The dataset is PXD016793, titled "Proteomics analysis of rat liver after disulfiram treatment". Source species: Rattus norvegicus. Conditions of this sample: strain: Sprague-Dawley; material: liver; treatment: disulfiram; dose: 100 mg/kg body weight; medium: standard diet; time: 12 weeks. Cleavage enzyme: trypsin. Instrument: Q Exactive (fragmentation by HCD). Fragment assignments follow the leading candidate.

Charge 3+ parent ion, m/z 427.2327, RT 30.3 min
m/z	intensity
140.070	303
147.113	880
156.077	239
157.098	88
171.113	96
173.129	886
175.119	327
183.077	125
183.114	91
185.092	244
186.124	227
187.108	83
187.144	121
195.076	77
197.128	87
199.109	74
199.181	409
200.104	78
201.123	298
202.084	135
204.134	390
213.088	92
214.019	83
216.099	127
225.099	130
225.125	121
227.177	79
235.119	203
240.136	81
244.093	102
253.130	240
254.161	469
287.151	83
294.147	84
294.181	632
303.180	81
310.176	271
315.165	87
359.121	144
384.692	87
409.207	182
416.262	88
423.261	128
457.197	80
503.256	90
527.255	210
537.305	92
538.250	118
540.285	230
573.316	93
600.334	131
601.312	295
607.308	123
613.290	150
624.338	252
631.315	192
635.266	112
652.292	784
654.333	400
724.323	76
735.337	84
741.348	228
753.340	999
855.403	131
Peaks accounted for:
- 175.119: y1+
- 199.181: a2+
- 227.177: b2+
- 303.180: y2+
- 384.692: y6++
- 503.256: y4+
- 527.255: y9++
- 631.315: y5+
- 855.403: y7+
Match: IIPTSHQEAQR
Confidence: probable
Other candidates: -
Bond coverage: 7 of 10
Protein match: Caspase recruitment domain family, member 6 (Card6, D3ZVT3)
Protein's organism: Rattus norvegicus
Residues the ladder does not order: P3-T4, E8-A9